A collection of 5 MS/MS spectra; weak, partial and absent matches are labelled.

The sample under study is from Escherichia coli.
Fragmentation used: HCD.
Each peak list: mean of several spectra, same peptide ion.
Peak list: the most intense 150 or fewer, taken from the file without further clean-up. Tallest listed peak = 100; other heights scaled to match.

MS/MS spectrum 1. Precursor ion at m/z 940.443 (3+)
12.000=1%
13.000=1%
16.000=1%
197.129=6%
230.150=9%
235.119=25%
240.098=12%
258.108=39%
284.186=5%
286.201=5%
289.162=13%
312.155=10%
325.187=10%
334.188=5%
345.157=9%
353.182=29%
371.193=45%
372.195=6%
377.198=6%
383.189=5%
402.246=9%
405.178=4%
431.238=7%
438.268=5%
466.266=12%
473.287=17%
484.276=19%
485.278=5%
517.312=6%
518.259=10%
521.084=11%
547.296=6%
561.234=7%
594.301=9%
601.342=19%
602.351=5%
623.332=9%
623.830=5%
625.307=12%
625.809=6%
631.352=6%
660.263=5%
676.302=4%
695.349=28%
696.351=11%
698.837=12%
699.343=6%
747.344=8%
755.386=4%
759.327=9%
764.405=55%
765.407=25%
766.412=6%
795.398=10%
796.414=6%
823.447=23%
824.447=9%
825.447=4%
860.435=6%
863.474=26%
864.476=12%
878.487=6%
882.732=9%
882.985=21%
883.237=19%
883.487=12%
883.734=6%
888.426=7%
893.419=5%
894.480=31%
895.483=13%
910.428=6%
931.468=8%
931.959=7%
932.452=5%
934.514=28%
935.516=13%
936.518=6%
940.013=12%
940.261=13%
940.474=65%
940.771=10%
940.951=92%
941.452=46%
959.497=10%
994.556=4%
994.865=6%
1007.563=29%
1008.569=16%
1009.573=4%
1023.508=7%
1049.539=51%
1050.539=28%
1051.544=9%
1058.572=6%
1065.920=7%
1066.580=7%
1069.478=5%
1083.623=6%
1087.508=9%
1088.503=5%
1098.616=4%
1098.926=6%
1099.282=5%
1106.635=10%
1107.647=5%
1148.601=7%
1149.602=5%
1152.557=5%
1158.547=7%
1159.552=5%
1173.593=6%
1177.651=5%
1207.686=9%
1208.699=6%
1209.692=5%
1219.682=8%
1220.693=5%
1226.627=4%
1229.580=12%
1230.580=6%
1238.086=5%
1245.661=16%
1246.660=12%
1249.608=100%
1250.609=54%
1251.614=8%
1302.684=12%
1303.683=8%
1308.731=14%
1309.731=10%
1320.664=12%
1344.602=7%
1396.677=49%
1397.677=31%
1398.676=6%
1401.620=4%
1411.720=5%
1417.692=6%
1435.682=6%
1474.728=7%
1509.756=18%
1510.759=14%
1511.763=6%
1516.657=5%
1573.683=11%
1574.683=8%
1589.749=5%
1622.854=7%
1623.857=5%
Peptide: LAC[+57.0215]GEEVKAEAAN[+0.9840]GN[+0.9840]GPVDAVYQ[+0.9840]AINR
Estimated confidence: medium
Next best: LAC[+57.0215]GEEVKAEAAN[+0.9840]GN[+0.9840]GPVDAVYQAIN[+0.9840]R [very low]
Protein match: 2-isopropylmalate synthase (leuA, P09151)
Fragment assignments, taking the likeliest candidate: 289.162 [y2+]; 345.157 [b3+]; 402.246 [y3+]; 473.287 [y4+]; 660.263 [b6+]; 759.327 [b7+]; 1069.478 [b10-H2O+]; 1087.508 [b10+]; 1088.503 [b10+ isotope]; 1158.547 [b11+]; 1159.552 [b11+ isotope]; 1229.580 [b12+]; 1230.580 [b12+ isotope]; 1238.086 [y24++]; 1344.602 [b13+]; 1401.620 [b14+]; 1516.657 [b15+]; 1573.683 [b16+]; 1574.683 [b16+ isotope]

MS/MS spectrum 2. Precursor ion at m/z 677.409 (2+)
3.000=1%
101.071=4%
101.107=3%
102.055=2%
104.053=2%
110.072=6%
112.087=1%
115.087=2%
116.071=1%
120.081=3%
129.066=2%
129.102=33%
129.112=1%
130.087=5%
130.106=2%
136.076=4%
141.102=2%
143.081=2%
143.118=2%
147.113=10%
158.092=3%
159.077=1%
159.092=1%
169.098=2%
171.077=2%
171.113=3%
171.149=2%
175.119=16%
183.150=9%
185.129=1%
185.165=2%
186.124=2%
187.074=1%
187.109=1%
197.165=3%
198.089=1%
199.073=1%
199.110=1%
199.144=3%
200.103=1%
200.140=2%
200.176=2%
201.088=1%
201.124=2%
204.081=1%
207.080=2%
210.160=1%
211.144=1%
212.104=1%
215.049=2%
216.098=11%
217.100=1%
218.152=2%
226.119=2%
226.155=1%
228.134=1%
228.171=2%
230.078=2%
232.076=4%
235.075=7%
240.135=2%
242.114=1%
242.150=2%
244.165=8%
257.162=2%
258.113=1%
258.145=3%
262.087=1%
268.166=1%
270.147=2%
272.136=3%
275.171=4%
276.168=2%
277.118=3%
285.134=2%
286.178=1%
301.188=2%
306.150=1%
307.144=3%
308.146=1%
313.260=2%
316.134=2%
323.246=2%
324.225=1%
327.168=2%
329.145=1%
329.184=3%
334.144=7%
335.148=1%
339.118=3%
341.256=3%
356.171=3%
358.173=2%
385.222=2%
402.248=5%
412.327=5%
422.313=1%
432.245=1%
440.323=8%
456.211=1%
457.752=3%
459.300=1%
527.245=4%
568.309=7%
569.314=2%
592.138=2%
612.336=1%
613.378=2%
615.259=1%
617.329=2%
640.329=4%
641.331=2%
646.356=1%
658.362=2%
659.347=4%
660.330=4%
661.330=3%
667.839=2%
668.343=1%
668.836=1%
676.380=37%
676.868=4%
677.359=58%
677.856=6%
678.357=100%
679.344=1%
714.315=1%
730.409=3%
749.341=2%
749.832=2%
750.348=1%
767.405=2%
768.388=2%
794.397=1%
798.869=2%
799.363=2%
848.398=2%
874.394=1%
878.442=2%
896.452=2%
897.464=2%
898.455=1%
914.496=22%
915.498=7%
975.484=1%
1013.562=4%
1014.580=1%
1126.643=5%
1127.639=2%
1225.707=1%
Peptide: KVLVPTQEAIQK
Estimated confidence: high
Next best: -
Modified residues: none
Calculated monoisotopic mass: 1352.8028 Da
Protein match: Isocitrate lyase (aceA, P0A9G6)
Fragment assignments: 101.071 [imm. Q]; 101.107 [a1+]; 102.055 [imm. E]; 129.102 [y1-H2O+]; 130.087 [y1-NH3+]; 130.106 [y1-H2O+ isotope]; 147.113 [y1+]; 200.176 [a2+]; 210.160 [b2-H2O+]; 211.144 [b2-NH3+]; 228.171 [b2+]; 257.162 [y2-H2O+]; 258.145 [y2-NH3+]; 275.171 [y2+]; 313.260 [a3+]; 323.246 [b3-H2O+]; 324.225 [b3-NH3+]; 327.168 [internal-PTQ]; 329.145 [internal-QEA]; 341.256 [b3+]; 412.327 [a4+]; 422.313 [b4-H2O+]; 440.323 [b4+]; 456.211 [internal-PTQE]; 457.752 [y8++]; 459.300 [y4+]; 527.245 [internal-PTQEA]; 640.329 [internal-PTQEAI]; 641.331 [internal-PTQEAI isotope]; 914.496 [y8+]; 915.498 [y8+ isotope]; 1013.562 [y9+]; 1014.580 [y9+ isotope]; 1126.643 [y10+]; 1127.639 [y10+ isotope]; 1225.707 [y11+]

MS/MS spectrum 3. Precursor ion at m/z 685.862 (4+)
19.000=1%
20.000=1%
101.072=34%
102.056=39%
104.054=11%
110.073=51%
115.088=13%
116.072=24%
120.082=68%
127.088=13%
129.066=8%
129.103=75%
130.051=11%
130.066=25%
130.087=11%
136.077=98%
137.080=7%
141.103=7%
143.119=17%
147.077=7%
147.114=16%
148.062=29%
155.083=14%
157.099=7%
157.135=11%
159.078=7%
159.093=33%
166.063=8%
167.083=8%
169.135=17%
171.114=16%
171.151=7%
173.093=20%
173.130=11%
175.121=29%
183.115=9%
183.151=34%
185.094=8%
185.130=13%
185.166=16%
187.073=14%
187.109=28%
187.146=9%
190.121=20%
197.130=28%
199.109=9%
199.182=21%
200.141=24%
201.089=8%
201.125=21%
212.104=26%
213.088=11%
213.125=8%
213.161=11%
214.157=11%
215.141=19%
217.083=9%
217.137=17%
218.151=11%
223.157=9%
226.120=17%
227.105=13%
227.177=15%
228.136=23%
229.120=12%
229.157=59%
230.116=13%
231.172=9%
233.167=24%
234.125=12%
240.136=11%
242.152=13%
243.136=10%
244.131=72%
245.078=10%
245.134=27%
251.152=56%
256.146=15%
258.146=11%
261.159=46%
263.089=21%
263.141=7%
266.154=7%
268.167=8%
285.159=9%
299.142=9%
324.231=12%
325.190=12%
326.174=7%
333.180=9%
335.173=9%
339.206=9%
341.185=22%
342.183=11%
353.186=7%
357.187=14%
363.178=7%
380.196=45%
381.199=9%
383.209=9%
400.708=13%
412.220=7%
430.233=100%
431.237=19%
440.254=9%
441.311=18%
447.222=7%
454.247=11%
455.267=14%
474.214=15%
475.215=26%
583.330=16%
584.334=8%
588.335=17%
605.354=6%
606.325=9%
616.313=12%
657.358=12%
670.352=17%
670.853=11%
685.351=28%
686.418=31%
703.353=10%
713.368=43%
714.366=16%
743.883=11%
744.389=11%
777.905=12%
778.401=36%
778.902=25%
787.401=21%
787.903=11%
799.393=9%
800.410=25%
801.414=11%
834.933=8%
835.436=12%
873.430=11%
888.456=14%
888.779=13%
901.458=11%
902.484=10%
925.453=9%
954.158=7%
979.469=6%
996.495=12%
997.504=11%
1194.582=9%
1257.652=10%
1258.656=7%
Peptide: LHEPLQVAHWQFSIVELPWPGEK
Estimated confidence: fairly high
Next best: -
Modified residues: none
Calculated monoisotopic mass: 2739.4173 Da
Fragment assignments: 101.072 [imm. Q]; 102.056 [imm. E]; 110.073 [imm. H]; 120.082 [imm. F]; 129.103 [y1-H2O+]; 130.087 [y1-NH3+]; 147.114 [y1+]; 159.093 [imm. W]; 223.157 [a2+]; 251.152 [b2+]; 258.146 [y2-H2O+]; 333.180 [y3+]; 339.206 [internal-PLQ]; 357.187 [y6++]; 380.196 [b3+]; 381.199 [internal-PWP]; 412.220 [y4-H2O+]; 430.233 [y4+]; 431.237 [y4+ isotope]; 606.325 [b10++]; 616.313 [y5+]; 670.352 [b11++]; 670.853 [b11++ isotope]; 713.368 [y6+]; 714.366 [y6+ isotope]; 743.883 [b12++]; 744.389 [b12++ isotope]; 778.401 [b13-H2O++]; 778.902 [b13-H2O++ isotope]; 787.401 [b13++]; 787.903 [b13++ isotope]; 834.933 [b14-H2O++]; 835.436 [b14-NH3++]

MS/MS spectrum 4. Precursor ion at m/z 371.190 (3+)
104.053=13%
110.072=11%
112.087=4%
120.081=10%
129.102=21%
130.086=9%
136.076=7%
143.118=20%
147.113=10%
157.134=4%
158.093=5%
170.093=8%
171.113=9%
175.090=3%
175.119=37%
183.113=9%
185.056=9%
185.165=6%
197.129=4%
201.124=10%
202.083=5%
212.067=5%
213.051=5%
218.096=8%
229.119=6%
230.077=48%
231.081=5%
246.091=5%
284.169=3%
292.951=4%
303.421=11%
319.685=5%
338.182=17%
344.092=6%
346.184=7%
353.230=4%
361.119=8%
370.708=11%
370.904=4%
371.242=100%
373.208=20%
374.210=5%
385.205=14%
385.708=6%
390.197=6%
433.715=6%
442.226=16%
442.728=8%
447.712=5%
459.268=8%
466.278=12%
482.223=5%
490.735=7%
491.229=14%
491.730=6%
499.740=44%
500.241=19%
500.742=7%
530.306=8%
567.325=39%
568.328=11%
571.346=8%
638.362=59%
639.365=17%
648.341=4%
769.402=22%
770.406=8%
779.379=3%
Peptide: LDNMATKYR
Estimated confidence: high
Next best: -
Modified residues: none
Calculated monoisotopic mass: 1110.5492 Da
Protein match: Major outer membrane lipoprotein Lpp (lpp, P69776)
Fragment assignments: 104.053 [imm. M]; 112.087 [imm. R-NH3]; 136.076 [imm. Y]; 158.093 [y1-NH3+]; 175.119 [y1+]; 201.124 [a2+]; 202.083 [internal-DN-CO]; 218.096 [internal-NM-CO]; 229.119 [b2+]; 230.077 [internal-DN]; 231.081 [internal-DN isotope]; 246.091 [internal-NM]; 284.169 [y4++]; 319.685 [y5++]; 338.182 [y2+]; 361.119 [internal-DNM]; 385.205 [y6++]; 385.708 [y6++ isotope]; 433.715 [y7-NH3++]; 442.226 [y7++]; 442.728 [y7++ isotope]; 466.278 [y3+]; 490.735 [y8-H2O++]; 491.229 [y8-NH3++]; 491.730 [y8-NH3++ isotope]; 499.740 [y8++]; 500.241 [y8++ isotope]; 500.742 [y8++ 2nd isotope]; 567.325 [y4+]; 568.328 [y4+ isotope]; 638.362 [y5+]; 639.365 [y5+ isotope]; 769.402 [y6+]; 770.406 [y6+ isotope]

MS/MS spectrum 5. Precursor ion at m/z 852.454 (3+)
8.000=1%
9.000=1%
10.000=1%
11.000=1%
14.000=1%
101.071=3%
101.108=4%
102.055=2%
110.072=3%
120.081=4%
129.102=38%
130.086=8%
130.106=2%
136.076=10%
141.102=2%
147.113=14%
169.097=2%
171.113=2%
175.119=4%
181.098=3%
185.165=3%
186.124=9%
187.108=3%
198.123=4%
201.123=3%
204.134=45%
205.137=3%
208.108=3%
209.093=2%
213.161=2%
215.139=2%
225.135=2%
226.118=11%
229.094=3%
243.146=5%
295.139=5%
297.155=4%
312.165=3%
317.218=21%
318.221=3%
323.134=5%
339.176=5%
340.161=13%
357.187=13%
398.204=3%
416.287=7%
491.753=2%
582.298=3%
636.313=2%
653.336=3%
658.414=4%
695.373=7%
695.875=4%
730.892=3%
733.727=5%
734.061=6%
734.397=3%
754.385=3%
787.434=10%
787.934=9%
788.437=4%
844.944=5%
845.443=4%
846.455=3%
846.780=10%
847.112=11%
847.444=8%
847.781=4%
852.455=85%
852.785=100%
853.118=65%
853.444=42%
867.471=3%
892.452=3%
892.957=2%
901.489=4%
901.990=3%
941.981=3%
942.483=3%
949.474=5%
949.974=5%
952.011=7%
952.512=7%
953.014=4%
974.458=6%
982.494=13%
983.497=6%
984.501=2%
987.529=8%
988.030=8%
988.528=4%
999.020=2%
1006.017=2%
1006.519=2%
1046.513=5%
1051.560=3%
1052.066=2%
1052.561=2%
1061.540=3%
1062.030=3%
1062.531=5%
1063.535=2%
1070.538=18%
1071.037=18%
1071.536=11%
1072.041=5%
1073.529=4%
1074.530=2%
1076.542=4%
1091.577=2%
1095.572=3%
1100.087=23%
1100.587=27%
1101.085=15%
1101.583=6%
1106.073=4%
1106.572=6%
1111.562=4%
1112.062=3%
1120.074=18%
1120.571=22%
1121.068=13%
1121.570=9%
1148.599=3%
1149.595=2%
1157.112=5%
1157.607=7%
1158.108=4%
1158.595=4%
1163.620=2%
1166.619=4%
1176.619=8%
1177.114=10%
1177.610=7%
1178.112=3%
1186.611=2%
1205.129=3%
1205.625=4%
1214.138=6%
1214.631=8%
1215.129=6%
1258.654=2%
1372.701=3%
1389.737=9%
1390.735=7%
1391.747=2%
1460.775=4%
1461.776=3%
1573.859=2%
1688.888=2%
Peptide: KNNPQATIDIAPTFRDDLEVIGK
Estimated confidence: high
Next best: -
Modified residues: none
Calculated monoisotopic mass: 2554.3391 Da
Protein match: Probable hypoxanthine oxidase XdhD (xdhD, Q46814)
Fragment assignments: 101.071 [imm. Q]; 101.108 [a1+]; 102.055 [imm. E]; 120.081 [imm. F]; 129.102 [y1-H2O+]; 130.086 [y1-NH3+]; 130.106 [y1-H2O+ isotope]; 141.102 [internal-AP-CO]; 147.113 [y1+]; 169.097 [internal-AP]; 171.113 [internal-IG]; 185.165 [internal-VI-CO]; 186.124 [y2-H2O+]; 187.108 [y2-NH3+]; 204.134 [y2+]; 205.137 [y2+ isotope]; 213.161 [internal-VI]; 215.139 [internal-TI]; 225.135 [b2-H2O+]; 226.118 [b2-NH3+]; 229.094 [internal-NN]; 243.146 [b2+]; 297.155 [internal-PQA]; 317.218 [y3+]; 318.221 [y3+ isotope]; 339.176 [b3-H2O+]; 340.161 [b3-NH3+]; 357.187 [b3+]; 398.204 [internal-PQAT]; 416.287 [y4+]; 491.753 [b9++]; 582.298 [b5+]; 636.313 [b6-NH3+]; 653.336 [b6+]; 658.414 [y6+]; 695.373 [y12++]; 695.875 [y12++ isotope]; 730.892 [y13++]; 733.727 [y20+++]; 734.061 [y20+++ isotope]; 734.397 [y20+++ 2nd isotope]; 754.385 [b7+]; 787.434 [y14++]; 787.934 [y14++ isotope]; 788.437 [y14++ 2nd isotope]; 844.944 [y15++]; 845.443 [y15++ isotope]; 846.780 [parent-NH3+++]; 847.112 [parent-NH3+++ isotope]; 847.444 [parent-NH3+++ 2nd isotope]; 847.781 [parent-NH3+++ 3rd isotope]; 852.455 [parent+++]; 852.785 [parent+++ isotope]; 853.118 [parent+++ 2nd isotope]; 853.444 [parent+++ 3rd isotope]; 867.471 [b8+]; 901.489 [y16++]; 901.990 [y16++ isotope]; 949.474 [b17++]; 949.974 [b17++ isotope]; 952.011 [y17++]; 952.512 [y17++ isotope]; 953.014 [y17++ 2nd isotope]; 982.494 [b9+]; 983.497 [b9+ isotope]; 984.501 [b9+ 2nd isotope]; 987.529 [y18++]; 988.030 [y18++ isotope]; 988.528 [y18++ 2nd isotope]; 1006.017 [b18++]; 1006.519 [b18++ isotope]; 1051.560 [y19++]; 1052.066 [y19++ isotope]; 1052.561 [y19++ 2nd isotope]; 1061.540 [b19-H2O++]; 1062.030 [b19-H2O++ isotope]; 1062.531 [b19-H2O++ 2nd isotope]; 1070.538 [b19++]; 1071.037 [b19++ isotope]; 1071.536 [b19++ 2nd isotope]; 1072.041 [b19++ 3rd isotope]; 1091.577 [y20-NH3++]; 1095.572 [b10+]; 1100.087 [y20++]; 1100.587 [y20++ isotope]; 1101.085 [y20++ 2nd isotope]; 1101.583 [y20++ 3rd isotope]; 1111.562 [b20-NH3++]; 1112.062 [b20-NH3++ isotope]; 1120.074 [b20++]; 1120.571 [b20++ isotope]; 1121.068 [b20++ 2nd isotope]; 1121.570 [b20++ 3rd isotope]; 1148.599 [b11-H2O+]; 1149.595 [b11-H2O+ isotope]; 1157.112 [y21++]; 1157.607 [y21++ isotope]; 1158.108 [y21++ 2nd isotope]; 1158.595 [y21++ 3rd isotope]; 1166.619 [b11+]; 1176.619 [b21++]; 1177.114 [b21++ isotope]; 1177.610 [b21++ 2nd isotope]; 1178.112 [b21++ 3rd isotope]; 1205.129 [b22++]; 1205.625 [b22++ isotope]; 1214.138 [y22++]; 1214.631 [y22++ isotope]; 1215.129 [y22++ 2nd isotope]; 1372.701 [y12-NH3+]; 1389.737 [y12+]; 1390.735 [y12+ isotope]; 1391.747 [y12+ 2nd isotope]; 1460.775 [y13+]; 1461.776 [y13+ isotope]; 1573.859 [y14+]; 1688.888 [y15+]